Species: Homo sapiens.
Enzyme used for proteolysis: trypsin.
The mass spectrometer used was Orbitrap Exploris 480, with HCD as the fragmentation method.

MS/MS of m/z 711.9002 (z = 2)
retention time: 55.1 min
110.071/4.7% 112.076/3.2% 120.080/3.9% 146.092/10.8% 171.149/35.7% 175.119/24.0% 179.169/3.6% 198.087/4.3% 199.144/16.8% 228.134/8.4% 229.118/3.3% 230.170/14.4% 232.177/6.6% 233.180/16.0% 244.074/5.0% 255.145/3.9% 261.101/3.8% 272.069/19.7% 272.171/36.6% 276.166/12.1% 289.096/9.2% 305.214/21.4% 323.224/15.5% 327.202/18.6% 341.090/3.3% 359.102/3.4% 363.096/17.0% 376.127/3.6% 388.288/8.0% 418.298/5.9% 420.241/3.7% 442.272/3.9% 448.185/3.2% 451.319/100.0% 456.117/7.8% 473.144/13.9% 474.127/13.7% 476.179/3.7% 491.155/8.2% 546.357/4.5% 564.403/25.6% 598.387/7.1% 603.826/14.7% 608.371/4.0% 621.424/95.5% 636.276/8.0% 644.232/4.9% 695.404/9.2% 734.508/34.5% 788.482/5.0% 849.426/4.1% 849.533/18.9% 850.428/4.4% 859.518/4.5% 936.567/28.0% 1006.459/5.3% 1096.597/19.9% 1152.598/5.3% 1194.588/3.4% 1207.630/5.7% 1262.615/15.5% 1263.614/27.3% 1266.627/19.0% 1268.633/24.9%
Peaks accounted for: 451.319 = y1; 564.403 = y2; 621.424 = y3; 734.508 = y4; 849.533 = y5; 936.567 = y6; 1096.597 = y7; 199.144 = b2; 327.202 = b3; 1207.630 = y8-NH3; 603.826 = y8-H2O²⁺; 171.149 = a2; 228.134 = internal-VQ; 229.118 = internal-DL; 261.101 = internal-QC[+57.0215]-CO; 289.096 = internal-QC[+57.0215]; 363.096 = internal-C[+57.0215]SD; 376.127 = internal-QC[+57.0215]S; 476.179 = internal-C[+57.0215]SDL; 491.155 = internal-QC[+57.0215]SD; 305.214 = cleaved tag
Proposed peptide: VVQC[+57.0215]SDLGLK[+304.2071] 99%
Error: -1.0 ppm
Species: Homo sapiens
Precursor neutral mass: 1421.786 Da